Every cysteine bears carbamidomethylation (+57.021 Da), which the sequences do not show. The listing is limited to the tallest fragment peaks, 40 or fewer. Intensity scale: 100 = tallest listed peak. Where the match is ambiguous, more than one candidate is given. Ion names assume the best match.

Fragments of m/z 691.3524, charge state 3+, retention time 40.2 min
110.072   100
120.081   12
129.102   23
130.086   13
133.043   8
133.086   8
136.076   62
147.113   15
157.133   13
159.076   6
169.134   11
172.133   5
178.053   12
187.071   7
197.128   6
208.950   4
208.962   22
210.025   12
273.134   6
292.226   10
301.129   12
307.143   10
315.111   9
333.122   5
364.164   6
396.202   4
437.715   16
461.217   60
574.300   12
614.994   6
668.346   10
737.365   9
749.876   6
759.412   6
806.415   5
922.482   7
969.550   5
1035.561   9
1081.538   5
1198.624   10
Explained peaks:
imm(H) 110.072
imm(F) 120.081
y_1-H2O 129.102
y_1-NH3 130.086
imm(C(cam)) 133.043
imm(Y) 136.076
y_1 147.113
internal YH-CO 273.134
internal YH 301.129
y_2 307.143
internal PGC 315.111
y_3 364.164
y_7++ 437.715
y_4 461.217
y_5 574.300
y_14+++ 614.994
b_10++ 668.346
y_6 737.365
b_11++ 749.876
b_6 759.412
b_12++ 806.415
b_7 922.482
b_8 1035.561
b_9 1198.624
Suggested sequence: NDIRIFYLYHYIPGCK - almost certain
PTMs: only the fixed ones
Matched intensity: 76%
Residues the ladder does not order: N1-D2, I3-F6

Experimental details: Source organism: Macrostomum lignano. Sample details: strain: DV1; material: adhesive footprints. Proteins were subjected to digestion with trypsin. MS instrument: Q Exactive | fragmentation: HCD.